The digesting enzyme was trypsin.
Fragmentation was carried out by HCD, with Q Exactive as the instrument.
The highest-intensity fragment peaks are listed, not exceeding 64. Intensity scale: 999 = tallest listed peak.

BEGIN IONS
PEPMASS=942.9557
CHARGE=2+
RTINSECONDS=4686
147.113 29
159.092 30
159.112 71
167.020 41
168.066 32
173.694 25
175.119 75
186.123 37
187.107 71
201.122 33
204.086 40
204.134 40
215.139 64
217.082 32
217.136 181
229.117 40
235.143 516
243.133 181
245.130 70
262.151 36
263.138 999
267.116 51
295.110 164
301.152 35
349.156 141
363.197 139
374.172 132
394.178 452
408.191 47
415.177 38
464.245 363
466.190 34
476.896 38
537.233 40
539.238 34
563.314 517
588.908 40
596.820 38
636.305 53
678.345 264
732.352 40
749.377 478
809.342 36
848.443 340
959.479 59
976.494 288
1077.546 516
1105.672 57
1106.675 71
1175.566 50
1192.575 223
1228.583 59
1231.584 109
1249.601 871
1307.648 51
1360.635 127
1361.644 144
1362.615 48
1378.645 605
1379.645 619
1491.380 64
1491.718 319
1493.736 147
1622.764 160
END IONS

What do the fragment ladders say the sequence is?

For the precursor at m/z 942.9557 in charge state 2+, the neutral mass is 1883.897 Da.

Here is the y series, read from the C-terminus and starting from water plus a proton (19.018):
y1 175.119: +156.101 = R
y2 262.151: +87.032 = S
y3 363.197: +101.046 = T
y4 464.245: +101.048 = T
y5 563.314: +99.069 = V
y6 678.345: +115.031 = D
y7 749.377: +71.032 = A
y8 848.443: +99.066 = V
y9 976.494: +128.051 = Q
y10 1077.546: +101.052 = T
y11 1192.575: +115.029 = D
y12 1249.601: +57.026 = G
y13 1378.645: +129.044 = E
y14 1491.718: +113.073 = L/I
y15 1622.764: +131.046 = M
What is left from the last y ion to MH+: 262.14 = a gap consistent with V + Y

The b ions, taken from the N-terminus, build up from a proton (1.007):
b2 263.138: +262.131 = a gap consistent with V + Y
b3 394.178: +131.040 = M
b5 636.305: +242.127 = a gap consistent with E + L/I, or K + N

So far the sequence reads {262.131}MLEGDTQVADVTTSR, with masses in place of the unread parts. Mass does not tell L from I, so L stands for either.

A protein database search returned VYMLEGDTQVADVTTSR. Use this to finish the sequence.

262.131 = VY (calculated 262.132)
Whole peptide: calculated 1883.893 Da, measured 1883.897.

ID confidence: 0.99
Peak annotations:
mz,ion
175.119,y1+
201.122,int(VT)
215.139,int(LE-CO)
217.082,int(DT)
235.143,a2+
243.133,int(LE)
245.130,b2-H2O+
262.151,y2+
263.138,b2+
267.116,int(YM-CO)
295.110,int(YM)
363.197,y3+
374.172,int(MLE)
394.178,b3+
408.191,int(YML)
464.245,y4+
537.233,int(YMLE)
563.314,y5+
636.305,b5+
678.345,y6+
732.352,y7-NH3+
749.377,y7+
848.443,y8+
959.479,y9-NH3+
976.494,y9+
1077.546,y10+
1192.575,y11+
1231.584,y12-H2O+
1249.601,y12+
1360.635,y13-H2O+
1361.644,y13-H2O+ 13C
1378.645,y13+
1379.645,y13+ 13C
1491.718,y14+
1622.764,y15+